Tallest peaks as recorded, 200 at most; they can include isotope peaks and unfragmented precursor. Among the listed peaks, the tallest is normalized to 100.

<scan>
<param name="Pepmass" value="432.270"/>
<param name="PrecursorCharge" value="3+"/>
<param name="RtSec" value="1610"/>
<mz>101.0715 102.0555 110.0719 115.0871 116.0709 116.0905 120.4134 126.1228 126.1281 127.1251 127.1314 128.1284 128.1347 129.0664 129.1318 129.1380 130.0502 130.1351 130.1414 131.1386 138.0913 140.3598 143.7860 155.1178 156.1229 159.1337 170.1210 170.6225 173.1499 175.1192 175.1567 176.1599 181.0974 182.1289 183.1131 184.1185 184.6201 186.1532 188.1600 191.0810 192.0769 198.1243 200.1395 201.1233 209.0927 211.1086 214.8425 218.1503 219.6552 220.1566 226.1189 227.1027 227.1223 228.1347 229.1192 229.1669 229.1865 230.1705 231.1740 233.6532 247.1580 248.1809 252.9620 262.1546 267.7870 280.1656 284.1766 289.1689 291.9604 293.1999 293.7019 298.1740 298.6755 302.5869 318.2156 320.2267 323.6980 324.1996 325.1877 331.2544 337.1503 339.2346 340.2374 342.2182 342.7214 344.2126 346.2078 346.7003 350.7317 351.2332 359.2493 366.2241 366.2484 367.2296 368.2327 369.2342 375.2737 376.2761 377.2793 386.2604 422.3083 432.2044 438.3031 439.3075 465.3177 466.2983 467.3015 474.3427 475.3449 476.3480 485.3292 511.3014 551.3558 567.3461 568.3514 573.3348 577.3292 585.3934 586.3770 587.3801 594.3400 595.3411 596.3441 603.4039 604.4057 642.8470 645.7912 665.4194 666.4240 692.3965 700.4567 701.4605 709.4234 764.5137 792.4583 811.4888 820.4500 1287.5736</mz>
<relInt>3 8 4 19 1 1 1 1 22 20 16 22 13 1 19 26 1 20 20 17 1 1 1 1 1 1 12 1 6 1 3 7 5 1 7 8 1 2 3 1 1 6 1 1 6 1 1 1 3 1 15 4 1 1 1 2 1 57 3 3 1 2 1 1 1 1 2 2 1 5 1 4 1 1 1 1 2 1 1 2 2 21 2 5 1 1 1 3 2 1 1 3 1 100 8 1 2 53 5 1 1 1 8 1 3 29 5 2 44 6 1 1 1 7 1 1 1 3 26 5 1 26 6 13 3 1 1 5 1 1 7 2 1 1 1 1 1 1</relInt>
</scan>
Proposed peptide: (+229.16)-HVEPQVK(+229.16) (confidence 99%)
Modified residues: a TMT 6/10/11-plex tag on the N-terminus and a TMT 6/10/11-plex tag on K7; Molecular formula: C53[13C]8H101N13[15N]2O15; Share of listed intensity explained: 86%; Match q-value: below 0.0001; From protein: Mitochondrial import inner membrane translocase subunit TIM14 (Dnajc19, Q9CQV7); Residues: 28-34; Taxon: Mus musculus; Measured neutral mass: 1293.788 Da; Order taken from the database: none
Labelled peaks: y1+ at 376.2761; y2+ at 475.3449; y3+ at 603.4039; y4+ at 700.4567; y4++ at 350.7317; b1+ at 367.2296; b1++ at 184.1185; b2+ at 466.2983; b2++ at 233.6532; b3+ at 595.3411; b3++ at 298.1740; b4+ at 692.3965; b4++ at 346.7003; b5+ at 820.4500; y1-NH3+ at 359.2493; y3-H2O+ at 585.3934; y3-NH3+ at 586.3770; y4-NH3++ at 342.2182; y5-H2O+ at 811.4888; b3-H2O+ at 577.3292; b3-H2O++ at 289.1689; a1+ at 339.2346; a2+ at 438.3031; a3+ at 567.3461; a5+ at 792.4583; internal PQ-CO at 198.1243; internal QV-CO at 200.1395; internal VE-CO at 201.1233; internal EP-H2O at 209.0927; internal VE-H2O at 211.1086; internal PQ at 226.1189; internal EP at 227.1027; internal QV at 228.1347; internal VE at 229.1192; internal PQV at 325.1877; Q immonium at 101.0715; E immonium at 102.0555; H immonium at 110.0719; intact tag at 230.1705; reporter ion at 126.1228; reporter ion at 126.1281; reporter ion at 127.1251; reporter ion at 127.1314; reporter ion at 128.1284; reporter ion at 128.1347; reporter ion at 129.1318; reporter ion at 129.1380; reporter ion at 130.1351; reporter ion at 130.1414; reporter ion at 131.1386; b1++ isotope at 184.6201; internal PQ isotope at 227.1223; intact tag isotope at 231.1740; b3++ isotope at 298.6755; a1+ isotope at 340.2374; y4-NH3++ isotope at 342.7214; y4++ isotope at 351.2332; b1+ isotope at 368.2327; b1+ 2nd isotope at 369.2342; y1+ isotope at 377.2793; a2+ isotope at 439.3075; b2+ isotope at 467.3015; y2+ isotope at 476.3480; a3+ isotope at 568.3514; y3-NH3+ isotope at 587.3801; b3+ isotope at 596.3441; y3+ isotope at 604.4057; y4+ isotope at 701.4605

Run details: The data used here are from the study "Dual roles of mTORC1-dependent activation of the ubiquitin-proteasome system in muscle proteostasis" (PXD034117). In terms of species, the sample is from Mus musculus. Sample conditions: material: skeletal muscle. Protease: trypsin. Mass spectrometer used: Q Exactive HF.